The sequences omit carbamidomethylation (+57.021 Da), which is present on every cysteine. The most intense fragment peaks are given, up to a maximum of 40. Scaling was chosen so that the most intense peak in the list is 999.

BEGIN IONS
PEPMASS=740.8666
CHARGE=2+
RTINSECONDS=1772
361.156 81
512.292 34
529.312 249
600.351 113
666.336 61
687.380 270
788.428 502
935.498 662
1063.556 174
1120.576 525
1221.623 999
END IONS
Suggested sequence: MQTGQFTSAPSAVR (0.99)
Modifications: none
Calculated mass: 1479.7140 Da
Matched intensity: 99%
Cleavages seen: 8 of 13
Order taken from the database: M1-Q2, P10-R14
Ion assignments:
  361.16 b3
  529.31 y5
  600.35 y6
  666.34 y13-H2O(2+)
  687.38 y7
  788.43 y8
  935.50 y9
  1063.56 y10
  1120.58 y11
  1221.62 y12

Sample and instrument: Sample species: Arabidopsis thaliana. Protease used: trypsin. Which instrument? Q Exactive.